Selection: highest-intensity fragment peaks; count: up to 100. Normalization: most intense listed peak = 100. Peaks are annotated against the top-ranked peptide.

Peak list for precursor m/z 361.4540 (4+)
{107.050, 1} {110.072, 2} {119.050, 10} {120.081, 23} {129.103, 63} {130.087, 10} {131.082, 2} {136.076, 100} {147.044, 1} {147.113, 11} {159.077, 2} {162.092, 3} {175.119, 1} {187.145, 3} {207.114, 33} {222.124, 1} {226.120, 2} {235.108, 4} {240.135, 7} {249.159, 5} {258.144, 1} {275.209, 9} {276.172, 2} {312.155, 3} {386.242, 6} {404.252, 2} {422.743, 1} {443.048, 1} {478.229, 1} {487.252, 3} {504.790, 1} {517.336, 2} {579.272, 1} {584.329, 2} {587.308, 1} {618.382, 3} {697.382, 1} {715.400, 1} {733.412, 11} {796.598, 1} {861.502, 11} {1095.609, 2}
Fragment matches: 147.113 is y1, 275.209 is y2, 404.252 is y3, 517.336 is y4, 618.382 is y5, 733.412 is y6, 861.502 is y7, 504.790 is y8^2, 1095.609 is y9, 129.103 is y1-18, 130.087 is y1-17, 386.242 is y3-18, 715.400 is y6-18, 422.743 is y7-17^2, 249.159 is a2, 131.082 is int. AS-28, 159.077 is int. AS, 207.114 is int. YA-28, 235.108 is int. YA, 240.135 is int. EK-18, 258.144 is int. EK, 276.172 is int. FK, 478.229 is int. SFKD, 120.081 is imm. F, 136.076 is imm. Y
Top candidate: LYASFKDTLEKK (0.99)
Modified residues: none
Chemical formula: C67H107N15O20
Mass error: +3.6 ppm
Intensity explained: 89%
Cleavages seen: 9 of 11
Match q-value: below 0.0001
Source protein: V-type ATP synthase beta chain (atpB, A0A0B7GT84)
Measured neutral mass: 1441.787 Da
Residues whose order the peaks leave open: L1-A3

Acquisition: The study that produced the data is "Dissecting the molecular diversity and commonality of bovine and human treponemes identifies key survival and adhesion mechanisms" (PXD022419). Digestion: trypsin. Spectra were acquired on Q Exactive.